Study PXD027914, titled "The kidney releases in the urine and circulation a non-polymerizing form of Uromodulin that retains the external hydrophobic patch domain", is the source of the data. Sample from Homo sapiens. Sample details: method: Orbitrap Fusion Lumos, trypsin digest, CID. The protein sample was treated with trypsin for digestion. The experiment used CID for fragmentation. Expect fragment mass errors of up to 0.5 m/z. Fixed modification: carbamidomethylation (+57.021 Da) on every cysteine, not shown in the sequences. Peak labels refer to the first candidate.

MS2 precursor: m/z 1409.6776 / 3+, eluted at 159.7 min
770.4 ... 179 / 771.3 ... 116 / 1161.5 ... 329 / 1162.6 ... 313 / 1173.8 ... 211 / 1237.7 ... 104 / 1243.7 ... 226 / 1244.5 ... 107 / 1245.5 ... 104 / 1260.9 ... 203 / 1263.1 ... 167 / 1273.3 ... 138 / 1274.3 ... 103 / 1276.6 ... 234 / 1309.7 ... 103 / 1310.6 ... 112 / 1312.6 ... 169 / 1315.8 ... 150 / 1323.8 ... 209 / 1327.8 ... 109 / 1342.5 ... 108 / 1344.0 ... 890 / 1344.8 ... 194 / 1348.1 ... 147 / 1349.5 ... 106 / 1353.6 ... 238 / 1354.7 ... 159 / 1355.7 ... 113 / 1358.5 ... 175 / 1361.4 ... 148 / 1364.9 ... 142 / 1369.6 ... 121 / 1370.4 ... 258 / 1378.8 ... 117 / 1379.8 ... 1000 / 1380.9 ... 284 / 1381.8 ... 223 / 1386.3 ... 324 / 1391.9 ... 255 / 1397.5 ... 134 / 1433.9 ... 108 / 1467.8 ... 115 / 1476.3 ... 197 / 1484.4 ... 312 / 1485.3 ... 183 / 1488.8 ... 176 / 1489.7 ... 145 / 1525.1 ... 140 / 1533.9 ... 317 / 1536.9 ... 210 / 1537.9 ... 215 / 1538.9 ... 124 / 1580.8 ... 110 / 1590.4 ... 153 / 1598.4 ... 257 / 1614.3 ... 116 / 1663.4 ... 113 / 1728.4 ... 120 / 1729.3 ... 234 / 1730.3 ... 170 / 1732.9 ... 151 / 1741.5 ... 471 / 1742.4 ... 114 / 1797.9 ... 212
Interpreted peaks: y6 (770.4) | y9 (1161.5) | y10 (1276.6) | y12 (1488.8) | y20^2 (1173.8) | y26^2 (1484.4) | y31^2 (1741.5) | y32^2 (1797.9) | b13 (1467.8) | b14 (1580.8) | b23^2 (1263.1) | b24^2 (1312.6) | b25^2 (1370.4) | b28^2 (1533.9) | b31^2 (1729.3) | b25-H2O^2 or b36^3 (1361.4) | y28^2 or b29-H2O^2 (1598.4) | y6 iso1 (771.3) | y12 iso1 (1489.7)
Rank 1: LGEFWLGNDNIHALTAQ(deam)GTSELRVDLVDFEDNYQFAK - long shot or LGEFWLGNDN(deam)IHALTAQGTSELRVDLVDFEDNYQFAK - long shot
The fragments leave the site open.